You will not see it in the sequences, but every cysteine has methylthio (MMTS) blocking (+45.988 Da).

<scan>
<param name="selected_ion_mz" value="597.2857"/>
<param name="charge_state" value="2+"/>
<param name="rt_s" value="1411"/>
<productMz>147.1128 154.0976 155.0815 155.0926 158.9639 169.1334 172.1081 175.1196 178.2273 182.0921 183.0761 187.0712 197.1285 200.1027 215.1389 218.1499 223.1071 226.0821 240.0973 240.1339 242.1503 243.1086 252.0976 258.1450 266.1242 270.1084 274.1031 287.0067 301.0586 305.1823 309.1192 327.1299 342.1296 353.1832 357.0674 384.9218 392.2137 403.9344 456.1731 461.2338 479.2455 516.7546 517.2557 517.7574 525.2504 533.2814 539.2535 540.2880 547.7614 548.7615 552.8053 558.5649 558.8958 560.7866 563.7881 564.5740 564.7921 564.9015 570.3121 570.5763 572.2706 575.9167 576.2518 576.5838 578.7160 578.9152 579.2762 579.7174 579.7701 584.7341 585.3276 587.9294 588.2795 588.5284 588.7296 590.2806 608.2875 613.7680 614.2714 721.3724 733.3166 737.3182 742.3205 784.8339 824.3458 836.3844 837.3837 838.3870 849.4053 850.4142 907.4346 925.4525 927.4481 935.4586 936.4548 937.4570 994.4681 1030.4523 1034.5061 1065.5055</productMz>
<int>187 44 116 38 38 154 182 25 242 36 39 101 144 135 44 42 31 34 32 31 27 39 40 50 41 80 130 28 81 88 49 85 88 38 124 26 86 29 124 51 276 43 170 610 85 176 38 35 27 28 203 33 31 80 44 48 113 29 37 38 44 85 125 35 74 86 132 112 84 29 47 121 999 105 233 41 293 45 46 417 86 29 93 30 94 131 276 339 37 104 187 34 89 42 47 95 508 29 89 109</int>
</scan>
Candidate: QASGELESSSAK - very high, 99%
Modified residues: none
Formula: C47H80N14O22
Calculated mass: 1192.5572 Da
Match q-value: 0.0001
Taxon: Mus musculus
Residues whose order the peaks leave open: none
Fragment matches: 147.1128 (y1), 218.1499 (y2), 305.1823 (y3), 392.2137 (y4), 479.2455 (y5), 608.2875 (y6), 721.3724 (y7), 850.4142 (y8), 907.4346 (y9), 994.4681 (y10), 1065.5055 (y11), 200.1027 (b2), 461.2338 (y5-H2O), 590.2806 (y6-H2O), 182.0921 (b2-H2O), 183.0761 (b2-NH3), 270.1084 (b3-NH3), 327.1299 (b4-NH3), 456.1731 (b5-NH3), 172.1081 (a2), 588.2795 (precursor-H2O^2), 274.1031 (internal SGE)

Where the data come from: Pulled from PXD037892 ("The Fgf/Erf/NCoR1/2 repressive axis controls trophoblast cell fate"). The sample comes from Mus musculus. Recorded for this sample: strain: TSGFP trophoblast stem cell line; material: trophoblast stem cells; genotype: Tbl1x-3xFlag overexpression; treatment: PD0325901; dose: 3 µM; extract: anti-FLAG co-immunoprecipitation of nuclear extract, on-bead digest; method: Orbitrap Fusion Lumos. The peptides come from proteins digested with trypsin. The fragmentation method was HCD.